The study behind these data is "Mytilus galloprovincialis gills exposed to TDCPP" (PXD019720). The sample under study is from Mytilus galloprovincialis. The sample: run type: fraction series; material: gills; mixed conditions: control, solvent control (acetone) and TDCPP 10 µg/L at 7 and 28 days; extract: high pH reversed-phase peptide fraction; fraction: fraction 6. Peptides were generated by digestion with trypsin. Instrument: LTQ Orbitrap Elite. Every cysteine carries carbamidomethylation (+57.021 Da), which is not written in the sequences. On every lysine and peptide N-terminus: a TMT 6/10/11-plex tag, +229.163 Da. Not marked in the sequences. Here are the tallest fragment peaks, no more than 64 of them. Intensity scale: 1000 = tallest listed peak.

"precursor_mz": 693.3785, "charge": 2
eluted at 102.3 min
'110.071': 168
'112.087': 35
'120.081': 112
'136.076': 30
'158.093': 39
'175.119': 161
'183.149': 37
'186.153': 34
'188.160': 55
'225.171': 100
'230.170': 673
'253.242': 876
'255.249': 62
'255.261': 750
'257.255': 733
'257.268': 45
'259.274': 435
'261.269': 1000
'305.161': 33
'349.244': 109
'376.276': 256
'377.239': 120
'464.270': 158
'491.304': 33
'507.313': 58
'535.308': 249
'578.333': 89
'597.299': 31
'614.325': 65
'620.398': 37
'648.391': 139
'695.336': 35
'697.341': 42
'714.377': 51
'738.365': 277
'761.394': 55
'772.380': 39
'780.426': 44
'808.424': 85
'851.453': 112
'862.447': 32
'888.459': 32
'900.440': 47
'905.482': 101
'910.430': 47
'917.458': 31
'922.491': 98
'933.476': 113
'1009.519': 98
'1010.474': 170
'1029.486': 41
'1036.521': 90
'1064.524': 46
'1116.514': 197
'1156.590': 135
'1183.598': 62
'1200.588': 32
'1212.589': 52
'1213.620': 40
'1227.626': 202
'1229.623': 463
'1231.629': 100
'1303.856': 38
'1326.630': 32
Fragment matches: y1 +K (376.276); y2 +D (491.304); y3 +S (578.333); y4 +C (738.365); y5 +I (851.453); y6 +A (922.491); y7 +S (1009.519); b1 +F (377.239); b2 +S (464.270); b3 +A (535.308); b4 +I (648.391); b5 +C (808.424); b7 +SD (1010.474); a1 (349.244); a3 (507.313); a4 (620.398); a5 (780.426); F immonium (120.081); tag ion (230.170)
Best candidate: FSAICSDK (very strong, 99%)
Mods: only the fixed ones; Formula: C55[13C]8H102N12[15N]2O18S; Mass error: -0.1 ppm; Cleavages seen: 7 of 7; Protein match: Transcription elongation regulator 1 (MGAL_10B061028, A0A8B6FQY8); Location: 883-890; Species: Mytilus galloprovincialis; Order taken from the database: none